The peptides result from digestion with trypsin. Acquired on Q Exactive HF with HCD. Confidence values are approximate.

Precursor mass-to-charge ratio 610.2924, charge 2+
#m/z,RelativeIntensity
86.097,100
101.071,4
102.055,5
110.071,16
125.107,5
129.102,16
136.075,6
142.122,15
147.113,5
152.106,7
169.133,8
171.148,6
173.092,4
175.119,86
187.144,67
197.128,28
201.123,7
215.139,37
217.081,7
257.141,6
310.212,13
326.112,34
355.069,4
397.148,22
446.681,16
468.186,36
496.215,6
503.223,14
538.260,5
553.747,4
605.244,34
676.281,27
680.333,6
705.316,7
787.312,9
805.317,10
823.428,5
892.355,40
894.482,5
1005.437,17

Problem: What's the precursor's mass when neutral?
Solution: From (m/z − 1.00728) × 2 we get 1218.570 Da.

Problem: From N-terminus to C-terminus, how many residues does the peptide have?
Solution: Number of residues: 11.

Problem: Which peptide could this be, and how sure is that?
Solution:
  LTLSEAHAAC[Trioxidation]R (probable)

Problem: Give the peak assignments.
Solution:
86.097  L/I immonium
102.055  E immonium
110.071  H immonium
175.119  y1
187.144  a2
197.128  b2-H2O
201.123  internal-LS
215.139  b2
217.081  internal-SE
310.212  b3-H2O
326.112  y2
397.148  y3
446.681  y8^2
468.186  y4
503.223  y9^2
553.747  y10^2
605.244  y5
676.281  y6
787.312  y7-H2O
805.317  y7
823.428  b8
892.355  y8
1005.437  y9